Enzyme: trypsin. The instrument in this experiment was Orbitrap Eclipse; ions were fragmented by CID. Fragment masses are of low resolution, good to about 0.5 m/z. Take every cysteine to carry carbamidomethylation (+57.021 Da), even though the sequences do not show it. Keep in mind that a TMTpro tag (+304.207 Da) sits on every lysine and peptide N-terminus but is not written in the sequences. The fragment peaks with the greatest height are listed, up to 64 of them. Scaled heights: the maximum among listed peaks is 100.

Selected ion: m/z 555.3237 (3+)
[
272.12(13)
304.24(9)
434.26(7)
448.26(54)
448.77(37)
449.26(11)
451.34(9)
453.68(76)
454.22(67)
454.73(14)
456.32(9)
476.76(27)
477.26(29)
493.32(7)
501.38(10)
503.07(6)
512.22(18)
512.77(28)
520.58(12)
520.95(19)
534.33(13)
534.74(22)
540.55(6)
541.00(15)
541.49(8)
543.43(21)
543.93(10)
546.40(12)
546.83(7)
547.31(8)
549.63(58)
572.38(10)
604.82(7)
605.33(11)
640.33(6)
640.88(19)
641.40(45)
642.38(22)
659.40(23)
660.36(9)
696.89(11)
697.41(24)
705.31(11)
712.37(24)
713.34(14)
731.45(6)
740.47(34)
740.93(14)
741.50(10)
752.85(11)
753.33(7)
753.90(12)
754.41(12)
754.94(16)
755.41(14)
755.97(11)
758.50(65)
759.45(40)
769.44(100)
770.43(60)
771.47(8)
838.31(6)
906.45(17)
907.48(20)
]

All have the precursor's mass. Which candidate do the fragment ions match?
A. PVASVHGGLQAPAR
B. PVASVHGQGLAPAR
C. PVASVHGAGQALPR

C, namely PVASVHGAGQALPR. Compare the matched b and y ions: 13 for A, 13 for B and 20 for C.

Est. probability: 99%
Fragment ions: 769.44 (y8), 453.68 (y9^2+), 758.50 (b5), 770.43 (y8 13C), 549.63 (precursor-18^3+), 448.26 (b6^2+), 641.40 (y6), 759.45 (b5 13C), 740.47 (b5-18), 477.26 (b7^2+), 512.77 (b8^2+), 712.37 (y7), 659.40 (b4), 642.38 (y6 13C), 906.45 (y9), 541.00 (b9^2+), 713.34 (y7 13C), 272.12 (y2), 605.33 (b10^2+), 696.89 (b12^2+), 501.38 (b2), 572.38 (b3), 456.32 (y4), 660.36 (b4 13C), 546.83 (y11^2+), 640.33 (b11^2+)